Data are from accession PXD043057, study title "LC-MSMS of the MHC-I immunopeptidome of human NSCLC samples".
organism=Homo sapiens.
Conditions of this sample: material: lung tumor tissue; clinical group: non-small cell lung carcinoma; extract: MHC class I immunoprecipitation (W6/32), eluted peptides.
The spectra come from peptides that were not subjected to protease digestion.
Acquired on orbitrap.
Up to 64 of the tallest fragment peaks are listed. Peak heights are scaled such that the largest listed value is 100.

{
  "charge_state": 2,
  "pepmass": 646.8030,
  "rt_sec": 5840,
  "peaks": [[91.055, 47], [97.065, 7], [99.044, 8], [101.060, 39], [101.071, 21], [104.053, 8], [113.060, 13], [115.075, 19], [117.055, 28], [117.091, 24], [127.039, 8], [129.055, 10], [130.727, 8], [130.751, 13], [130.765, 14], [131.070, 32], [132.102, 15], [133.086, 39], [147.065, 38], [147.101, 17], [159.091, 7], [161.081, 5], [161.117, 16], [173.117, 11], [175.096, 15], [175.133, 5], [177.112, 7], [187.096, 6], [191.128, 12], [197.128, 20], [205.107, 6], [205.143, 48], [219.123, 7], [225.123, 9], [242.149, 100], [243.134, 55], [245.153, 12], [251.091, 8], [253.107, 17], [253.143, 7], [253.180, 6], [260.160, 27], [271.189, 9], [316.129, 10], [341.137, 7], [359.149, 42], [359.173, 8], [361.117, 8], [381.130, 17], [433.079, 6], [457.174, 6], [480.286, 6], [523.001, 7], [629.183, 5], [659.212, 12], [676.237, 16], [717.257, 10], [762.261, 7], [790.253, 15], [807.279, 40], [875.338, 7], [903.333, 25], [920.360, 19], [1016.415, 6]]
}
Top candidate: WEMDNMLIQI (99%)
Modified residues: none
Molecular formula: C57H89N13O17S2
Calculated mass: 1291.5941 Da
Matched intensity: 36%
Backbone bonds with an ion: 6 of 9
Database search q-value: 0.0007
Measured neutral mass: 1291.591 Da
Residues the ladder does not order: W1-E2, M3-N5
Labelled peaks:
y1: 132.102
y2: 260.160
b2: 316.129
b5: 676.237
b6: 807.279
b7: 920.360
y2-H2O: 242.149
y2-NH3: 243.134
b5-NH3: 659.212
b6-NH3: 790.253
b7-NH3: 903.333
b8-NH3: 1016.415
int(NML): 359.173
int(MDN): 361.117
imm Q: 101.071
imm M: 104.053
imm W: 159.091